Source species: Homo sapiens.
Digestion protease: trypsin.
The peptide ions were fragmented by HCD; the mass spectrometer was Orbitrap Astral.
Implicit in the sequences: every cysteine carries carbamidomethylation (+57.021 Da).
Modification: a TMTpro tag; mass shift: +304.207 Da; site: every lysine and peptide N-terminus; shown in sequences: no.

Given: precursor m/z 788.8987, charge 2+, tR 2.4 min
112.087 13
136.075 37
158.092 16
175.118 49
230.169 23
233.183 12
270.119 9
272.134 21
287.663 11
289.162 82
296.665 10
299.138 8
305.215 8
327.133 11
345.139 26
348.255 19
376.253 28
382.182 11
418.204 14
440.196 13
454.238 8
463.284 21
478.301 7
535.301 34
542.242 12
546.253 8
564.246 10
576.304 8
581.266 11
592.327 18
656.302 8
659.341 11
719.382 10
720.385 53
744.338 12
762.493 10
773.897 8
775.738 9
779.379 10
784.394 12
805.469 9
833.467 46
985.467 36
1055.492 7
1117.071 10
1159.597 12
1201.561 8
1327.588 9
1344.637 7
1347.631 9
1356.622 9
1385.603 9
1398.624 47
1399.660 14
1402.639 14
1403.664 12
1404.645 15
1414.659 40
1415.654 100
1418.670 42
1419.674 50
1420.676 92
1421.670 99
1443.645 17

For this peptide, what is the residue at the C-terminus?
R, that is, arginine.

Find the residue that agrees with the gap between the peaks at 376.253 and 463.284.
The gap comes to 87.031. The residue that fits is serine (S), residue mass 87.032.

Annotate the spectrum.
175.12 is y1, 289.16 is y2, 418.20 is y3, 581.27 is y4, 744.34 is y5, 985.47 is y7, 1201.56 is y9, 376.25 is b1, 463.28 is b2, 592.33 is b3, 720.39 is b4, 833.47 is b5, 1159.60 is b7, 158.09 is y1-NH3, 272.13 is y2-NH3, 564.25 is y4-NH3, 348.26 is a1, 805.47 is a5, 327.13 is internal SEQ-H2O, 345.14 is internal SEQ, 112.09 is immonium R-NH3, 136.08 is immonium Y, 305.22 is whole tag

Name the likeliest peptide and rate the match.
ASEQIYYENR (confidence 99%)

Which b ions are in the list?
b1, b2, b3, b4, b5 and b7.

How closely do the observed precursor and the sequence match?
A theoretical m/z of 788.9000 puts the error at -1.6 ppm.